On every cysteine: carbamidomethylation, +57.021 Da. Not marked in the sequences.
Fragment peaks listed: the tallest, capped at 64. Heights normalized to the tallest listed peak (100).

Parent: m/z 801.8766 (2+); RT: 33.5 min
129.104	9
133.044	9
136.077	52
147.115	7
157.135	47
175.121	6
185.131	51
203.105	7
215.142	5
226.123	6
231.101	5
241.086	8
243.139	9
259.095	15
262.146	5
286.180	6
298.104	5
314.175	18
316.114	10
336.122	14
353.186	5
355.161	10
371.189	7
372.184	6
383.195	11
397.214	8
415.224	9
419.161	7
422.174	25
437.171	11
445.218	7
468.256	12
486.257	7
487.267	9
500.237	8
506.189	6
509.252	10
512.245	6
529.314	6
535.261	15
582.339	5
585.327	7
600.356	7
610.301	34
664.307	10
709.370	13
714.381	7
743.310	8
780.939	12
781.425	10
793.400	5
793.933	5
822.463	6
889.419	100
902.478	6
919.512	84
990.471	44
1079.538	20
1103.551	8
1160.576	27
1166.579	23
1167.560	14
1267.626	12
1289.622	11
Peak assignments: imm C(cam) = 133.044, imm Y = 136.077, y1 = 175.121, b3 = 336.122, b4-H2O = 419.161, b4 = 437.171, b5-H2O = 506.189, y4 = 509.252, y5 = 610.301, y6 = 709.370, y7 = 822.463, y8-NH3 = 902.478, y8 = 919.512, y9 = 1079.538, y10 = 1166.579, y11 = 1267.626
Top candidate: DGYTSCPLVTGYNR
Probability: 99%
Next best: none in contention
PTMs: only the fixed ones | Formula: C68H103N19O24S | Calculated monoisotopic mass: 1601.7144 Da | Error: +15.1 ppm | Explained intensity: 33% | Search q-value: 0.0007 | Protein: Sulfide:quinone oxidoreductase, mitochondrial (SQOR, Q9Y6N5) | Residues: 374-387 | Protein's organism: Homo sapiens | Specificity: one end was not made by the enzyme | Stretches of unproven order: D1-Y3, G11-N13

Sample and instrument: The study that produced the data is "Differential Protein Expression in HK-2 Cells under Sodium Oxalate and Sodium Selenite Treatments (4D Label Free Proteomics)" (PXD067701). Sample organism: Homo sapiens. For digestion, trypsin was used. Instrument and fragmentation method: Q Exactive, HCD.